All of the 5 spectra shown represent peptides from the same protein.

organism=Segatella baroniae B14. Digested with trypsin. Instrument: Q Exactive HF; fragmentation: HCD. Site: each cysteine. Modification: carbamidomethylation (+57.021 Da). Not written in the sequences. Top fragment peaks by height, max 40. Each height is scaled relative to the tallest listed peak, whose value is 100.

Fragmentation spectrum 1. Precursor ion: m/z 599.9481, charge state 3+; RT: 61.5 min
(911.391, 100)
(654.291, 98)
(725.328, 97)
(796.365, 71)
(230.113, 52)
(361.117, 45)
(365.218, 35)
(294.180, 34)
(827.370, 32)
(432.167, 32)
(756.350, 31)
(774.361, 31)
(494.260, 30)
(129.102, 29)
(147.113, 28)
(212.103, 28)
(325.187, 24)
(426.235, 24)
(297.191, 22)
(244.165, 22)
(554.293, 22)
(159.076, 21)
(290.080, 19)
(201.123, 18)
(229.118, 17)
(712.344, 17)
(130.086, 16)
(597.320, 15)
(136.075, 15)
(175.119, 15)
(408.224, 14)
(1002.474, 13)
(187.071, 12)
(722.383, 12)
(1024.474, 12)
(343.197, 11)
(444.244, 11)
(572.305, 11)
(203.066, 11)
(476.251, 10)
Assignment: AGTLTQSDIDAACEAFK - 99%
Assignments:
(911.391, 100) = y8
(654.291, 98) = y5
(725.328, 97) = y6
(796.365, 71) = y7
(230.113, 52) = b3
(361.117, 45) = internal ACE
(365.218, 35) = y3
(294.180, 34) = y2
(827.370, 32) = ?
(432.167, 32) = ?
(756.350, 31) = b8-H2O
(774.361, 31) = b8
(494.260, 30) = y4
(129.102, 29) = y1-H2O
(147.113, 28) = y1
(212.103, 28) = b3-H2O
(325.187, 24) = b4-H2O
(426.235, 24) = b5-H2O
(297.191, 22) = ?
(244.165, 22) = ?
(554.293, 22) = b6-H2O
(159.076, 21) = internal GT
(290.080, 19) = internal CE
(201.123, 18) = internal DI-CO
(229.118, 17) = internal DI
(712.344, 17) = ?
(130.086, 16) = y1-NH3
(597.320, 15) = ?
(136.075, 15) = ?
(175.119, 15) = ?
(408.224, 14) = ?
(1002.474, 13) = b10
(187.071, 12) = internal DA
(722.383, 12) = ?
(1024.474, 12) = y9
(343.197, 11) = b4
(444.244, 11) = b5
(572.305, 11) = b6
(203.066, 11) = internal SD
(476.251, 10) = y4-H2O

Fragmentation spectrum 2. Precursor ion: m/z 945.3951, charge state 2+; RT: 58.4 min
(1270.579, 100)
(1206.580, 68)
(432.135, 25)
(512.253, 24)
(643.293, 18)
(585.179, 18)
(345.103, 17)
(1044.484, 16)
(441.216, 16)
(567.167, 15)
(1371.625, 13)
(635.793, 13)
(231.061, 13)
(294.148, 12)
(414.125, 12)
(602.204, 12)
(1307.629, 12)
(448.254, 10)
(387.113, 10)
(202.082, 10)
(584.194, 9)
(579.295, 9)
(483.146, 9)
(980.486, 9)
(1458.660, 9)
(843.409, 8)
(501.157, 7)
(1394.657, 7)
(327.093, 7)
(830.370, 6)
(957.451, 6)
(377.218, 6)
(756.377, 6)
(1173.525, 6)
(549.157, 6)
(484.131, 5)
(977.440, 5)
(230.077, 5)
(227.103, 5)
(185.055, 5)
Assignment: DDNSSTPESNSLMAFM[Oxidation]K - 99%
Assignments:
(1270.579, 100) = y11
(1206.580, 68) = y11-CH4SO
(432.135, 25) = b4
(512.253, 24) = y4
(643.293, 18) = y5
(585.179, 18) = ?
(345.103, 17) = b3
(1044.484, 16) = y9
(441.216, 16) = y3
(567.167, 15) = ?
(1371.625, 13) = y12
(635.793, 13) = y11++
(231.061, 13) = b2
(294.148, 12) = y2
(414.125, 12) = b4-H2O
(602.204, 12) = b6-H2O
(1307.629, 12) = y12-CH4SO
(448.254, 10) = y4-CH4SO
(387.113, 10) = ?
(202.082, 10) = internal NS
(584.194, 9) = ?
(579.295, 9) = y5-CH4SO
(483.146, 9) = ?
(980.486, 9) = y9-CH4SO
(1458.660, 9) = y13
(843.409, 8) = y7
(501.157, 7) = b5-H2O
(1394.657, 7) = y13-CH4SO
(327.093, 7) = b3-H2O
(830.370, 6) = y15++
(957.451, 6) = y8
(377.218, 6) = y3-CH4SO
(756.377, 6) = y6
(1173.525, 6) = y10
(549.157, 6) = ?
(484.131, 5) = ?
(977.440, 5) = ?
(230.077, 5) = internal DN
(227.103, 5) = internal PE
(185.055, 5) = ?

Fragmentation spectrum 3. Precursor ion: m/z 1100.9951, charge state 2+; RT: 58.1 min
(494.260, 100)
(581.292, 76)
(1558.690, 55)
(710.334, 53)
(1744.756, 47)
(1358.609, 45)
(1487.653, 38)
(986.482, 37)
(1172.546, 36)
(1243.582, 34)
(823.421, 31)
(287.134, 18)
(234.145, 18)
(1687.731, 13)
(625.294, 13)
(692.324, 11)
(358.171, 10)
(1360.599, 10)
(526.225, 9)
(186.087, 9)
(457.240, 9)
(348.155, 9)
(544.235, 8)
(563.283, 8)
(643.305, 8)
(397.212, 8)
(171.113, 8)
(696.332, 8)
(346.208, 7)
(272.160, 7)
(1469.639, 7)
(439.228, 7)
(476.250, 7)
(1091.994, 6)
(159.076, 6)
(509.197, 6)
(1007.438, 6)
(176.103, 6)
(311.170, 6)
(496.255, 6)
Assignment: VATGQGEAEDAADYIESPYSK - 99%
Assignments:
(494.260, 100) = y4
(581.292, 76) = y5
(1558.690, 55) = y14
(710.334, 53) = y6
(1744.756, 47) = y16
(1358.609, 45) = y12
(1487.653, 38) = y13
(986.482, 37) = y8
(1172.546, 36) = y10
(1243.582, 34) = y11
(823.421, 31) = y7
(287.134, 18) = internal TGQ
(234.145, 18) = y2
(1687.731, 13) = y15
(625.294, 13) = b7-H2O
(692.324, 11) = y6-H2O
(358.171, 10) = internal ATGQ
(1360.599, 10) = ?
(526.225, 9) = ?
(186.087, 9) = internal GQ
(457.240, 9) = b5
(348.155, 9) = internal SPY
(544.235, 8) = ?
(563.283, 8) = y5-H2O
(643.305, 8) = b7
(397.212, 8) = y3
(171.113, 8) = b2
(696.332, 8) = b8-H2O
(346.208, 7) = ?
(272.160, 7) = b3
(1469.639, 7) = y13-H2O
(439.228, 7) = b5-H2O
(476.250, 7) = y4-H2O
(1091.994, 6) = precursor-H2O++
(159.076, 6) = internal TG
(509.197, 6) = ?
(1007.438, 6) = y19-NH3++
(176.103, 6) = ?
(311.170, 6) = b4-H2O
(496.255, 6) = b6-H2O

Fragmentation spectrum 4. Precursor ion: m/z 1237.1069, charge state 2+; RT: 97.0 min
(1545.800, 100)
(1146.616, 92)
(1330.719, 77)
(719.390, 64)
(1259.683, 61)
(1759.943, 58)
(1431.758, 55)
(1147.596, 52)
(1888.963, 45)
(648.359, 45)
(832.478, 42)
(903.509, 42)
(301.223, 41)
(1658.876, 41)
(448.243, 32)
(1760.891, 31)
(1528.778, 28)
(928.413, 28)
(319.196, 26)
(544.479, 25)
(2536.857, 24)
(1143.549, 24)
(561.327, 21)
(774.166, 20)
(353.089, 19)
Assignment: NYSGYETLNTALNEAIASLETAK - 99%
Assignments:
(1545.800, 100) = y15
(1146.616, 92) = y11
(1330.719, 77) = y13
(719.390, 64) = y7
(1259.683, 61) = y12
(1759.943, 58) = y17
(1431.758, 55) = y14
(1147.596, 52) = ?
(1888.963, 45) = y18
(648.359, 45) = y6
(832.478, 42) = y8
(903.509, 42) = y9
(301.223, 41) = ?
(1658.876, 41) = y16
(448.243, 32) = y4
(1760.891, 31) = ?
(1528.778, 28) = y15-NH3
(928.413, 28) = b8
(319.196, 26) = y3
(544.479, 25) = ?
(2536.857, 24) = ?
(1143.549, 24) = ?
(561.327, 21) = y5
(774.166, 20) = ?
(353.089, 19) = ?

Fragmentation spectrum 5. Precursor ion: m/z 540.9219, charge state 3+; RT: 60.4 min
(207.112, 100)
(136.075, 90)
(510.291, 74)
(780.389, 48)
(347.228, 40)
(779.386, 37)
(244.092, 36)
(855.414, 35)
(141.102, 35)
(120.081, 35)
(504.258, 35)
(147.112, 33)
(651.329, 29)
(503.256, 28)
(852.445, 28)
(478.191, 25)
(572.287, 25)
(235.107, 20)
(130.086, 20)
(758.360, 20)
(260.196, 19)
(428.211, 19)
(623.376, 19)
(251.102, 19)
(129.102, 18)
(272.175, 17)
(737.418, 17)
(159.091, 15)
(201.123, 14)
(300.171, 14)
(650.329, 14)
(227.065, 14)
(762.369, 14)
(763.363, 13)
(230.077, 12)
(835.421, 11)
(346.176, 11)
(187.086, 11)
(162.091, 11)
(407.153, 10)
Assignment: SFQDYQDNIYSIK - 99%
Assignments:
(207.112, 100) = a2
(136.075, 90) = Imm-Y
(510.291, 74) = y4
(780.389, 48) = ?
(347.228, 40) = y3
(779.386, 37) = ?
(244.092, 36) = internal QD
(855.414, 35) = ?
(141.102, 35) = ?
(120.081, 35) = Imm-F
(504.258, 35) = ?
(147.112, 33) = y1
(651.329, 29) = ?
(503.256, 28) = ?
(852.445, 28) = y7
(478.191, 25) = b4
(572.287, 25) = y9++
(235.107, 20) = b2
(130.086, 20) = y1-NH3
(758.360, 20) = y12-H2O++
(260.196, 19) = y2
(428.211, 19) = ?
(623.376, 19) = y5
(251.102, 19) = internal YS
(129.102, 18) = y1-H2O
(272.175, 17) = ?
(737.418, 17) = y6
(159.091, 15) = ?
(201.123, 14) = internal SI
(300.171, 14) = ?
(650.329, 14) = ?
(227.065, 14) = ?
(762.369, 14) = ?
(763.363, 13) = ?
(230.077, 12) = internal DN
(835.421, 11) = y7-NH3
(346.176, 11) = ?
(187.086, 11) = ?
(162.091, 11) = ?
(407.153, 10) = internal QDY

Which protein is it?
Putative lipoprotein (PBR_0668, D8DZR1).

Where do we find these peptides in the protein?
AGTLTQSDIDAACEAFK (81-97), VATGQGEAEDAADYIESPYSK (309-329), SFQDYQDNIYSIK (331-343), DDNSSTPESNSLMAFMK (351-367), NYSGYETLNTALNEAIASLETAK (370-392).

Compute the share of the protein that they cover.
Of 434 residues, they cover 91 (21%).